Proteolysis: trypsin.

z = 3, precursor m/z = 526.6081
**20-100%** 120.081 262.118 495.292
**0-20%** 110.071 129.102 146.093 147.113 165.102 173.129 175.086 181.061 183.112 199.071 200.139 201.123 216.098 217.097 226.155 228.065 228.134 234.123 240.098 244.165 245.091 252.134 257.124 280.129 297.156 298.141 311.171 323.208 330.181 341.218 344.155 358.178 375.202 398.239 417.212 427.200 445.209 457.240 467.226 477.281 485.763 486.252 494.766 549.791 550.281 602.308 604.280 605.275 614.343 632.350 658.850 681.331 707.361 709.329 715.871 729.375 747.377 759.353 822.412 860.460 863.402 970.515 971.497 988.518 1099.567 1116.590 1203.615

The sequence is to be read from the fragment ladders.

Given a precursor m/z of 526.6081 and a charge of 3+, the neutral mass equals 1576.802 Da.

y series, C-terminal end first, starting from the mass of water plus a proton (19.018):
y1 147.113: +128.095 = K
y2 244.165: +97.052 = P
y3 341.218: +97.053 = P
y4 398.239: +57.021 = G
y5 495.292: +97.053 = P
y6 632.350: +137.058 = H
y7 747.377: +115.027 = D
y8 860.460: +113.083 = L/I
y9 988.518: +128.058 = Q
y11 1203.615: +215.097 = a gap consistent with N + T, or Q + S
Subtract the last y ion from the whole peptide (MH+): 374.19 = residues left unassigned

The b ions, taken from the N-terminus, build up from a proton (1.007):
b2 262.118: +261.111 = a gap consistent with F + N
b3 375.202: +113.084 = L/I

Sequence with mass gaps: <261.111>L<215.097>QLDHPGPPK. L is written for L/I.

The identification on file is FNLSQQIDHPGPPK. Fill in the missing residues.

261.111 Da is FN, whose residues add up to 261.111.
215.097 Da is SQ, whose residues add up to 215.091.
Its calculated mass is 1576.800 Da, and the precursor gives 1576.802.

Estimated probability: 99%
Ion assignments:
m/z 110.071: H immonium
m/z 120.081: F immonium
m/z 129.102: y_1-H2O
m/z 147.113: y_1
m/z 173.129: internal-LS-CO
m/z 183.112: internal-LS-H2O
m/z 200.139: internal-NL-CO
m/z 201.123: internal-LS
m/z 216.098: internal-SQ
m/z 226.155: y_2-H2O
m/z 228.134: internal-NL
m/z 234.123: a_2
m/z 244.165: y_2
m/z 245.091: b_2-NH3
m/z 252.134: internal-PGP
m/z 257.124: internal-QQ
m/z 262.118: b_2
m/z 323.208: y_3-H2O
m/z 341.218: y_3
m/z 344.155: internal-SQQ
m/z 358.178: b_3-NH3
m/z 375.202: b_3
m/z 398.239: y_4
m/z 445.209: b_4-NH3
m/z 457.240: internal-LSQQ
m/z 485.763: y_9-H2O 2+
m/z 486.252: y_9-NH3 2+
m/z 494.766: y_9 2+
m/z 495.292: y_5
m/z 549.791: y_10-H2O 2+
m/z 550.281: y_10-NH3 2+
m/z 602.308: y_11 2+
m/z 632.350: y_6
m/z 658.850: y_12 2+
m/z 715.871: y_13 2+
m/z 747.377: y_7
m/z 860.460: y_8
m/z 970.515: y_9-H2O
m/z 971.497: y_9-NH3
m/z 988.518: y_9
m/z 1203.615: y_11